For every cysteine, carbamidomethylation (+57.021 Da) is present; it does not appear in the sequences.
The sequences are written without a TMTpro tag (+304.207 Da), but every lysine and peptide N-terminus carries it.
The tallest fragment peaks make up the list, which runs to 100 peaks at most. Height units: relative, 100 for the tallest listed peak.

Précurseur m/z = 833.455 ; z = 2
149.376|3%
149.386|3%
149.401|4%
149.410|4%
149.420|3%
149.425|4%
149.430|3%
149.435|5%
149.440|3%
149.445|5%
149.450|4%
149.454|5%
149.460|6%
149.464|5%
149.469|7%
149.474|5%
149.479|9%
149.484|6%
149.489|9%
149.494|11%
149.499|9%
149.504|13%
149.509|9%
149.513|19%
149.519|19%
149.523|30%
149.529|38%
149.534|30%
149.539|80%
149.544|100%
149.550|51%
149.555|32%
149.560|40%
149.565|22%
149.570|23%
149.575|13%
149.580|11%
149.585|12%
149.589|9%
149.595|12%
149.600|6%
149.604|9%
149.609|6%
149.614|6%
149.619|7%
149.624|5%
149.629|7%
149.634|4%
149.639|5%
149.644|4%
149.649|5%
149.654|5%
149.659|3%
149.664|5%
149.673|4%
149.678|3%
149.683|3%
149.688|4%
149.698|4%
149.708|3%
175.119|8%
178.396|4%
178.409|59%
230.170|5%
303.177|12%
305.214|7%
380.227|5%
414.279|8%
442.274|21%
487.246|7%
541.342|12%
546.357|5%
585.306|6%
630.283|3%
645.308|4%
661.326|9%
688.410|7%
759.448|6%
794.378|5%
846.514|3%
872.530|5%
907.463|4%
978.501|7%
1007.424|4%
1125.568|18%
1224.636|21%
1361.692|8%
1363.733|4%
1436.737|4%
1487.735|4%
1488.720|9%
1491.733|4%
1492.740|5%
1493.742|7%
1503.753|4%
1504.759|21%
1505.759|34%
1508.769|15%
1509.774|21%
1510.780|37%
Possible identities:
#1 HVFAIFNTEQR (0.90)
PTMs: only the fixed ones
Share of listed intensity explained: 12%
Bonds covered: 7 of 10
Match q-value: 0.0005
Protein match: Dynamin-2 (DNM2, P50570)
Protein's organism: Homo sapiens
Measured neutral mass: 1664.895 Da
Order not shown by the fragments: F6-E9
Peak labels: y1 (175.119); y2 (303.177); intact tag (305.214); a1 (414.279); b1 (442.274); b2 (541.342); y5-NH3 (630.283); b3 (688.410); b4 (759.448); y6 (794.378); b5 (872.530); y7 (907.463); y8 (978.501); y9 (1125.568); y10 (1224.636); b9 (1363.733)

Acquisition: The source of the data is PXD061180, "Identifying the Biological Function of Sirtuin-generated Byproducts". The material is from Homo sapiens. Recorded for this sample: strain: HCT116; material: cell lysate; extract: soluble fraction after 48-58 °C heat gradient; multiplexed treatments: water control, O-acetyl-ADP-ribose, ADP-ribose, nicotinamide, NAD, AMP (1 mM each). Proteins were subjected to digestion with trypsin. Instrument = Orbitrap Fusion Lumos; fragmentation = HCD.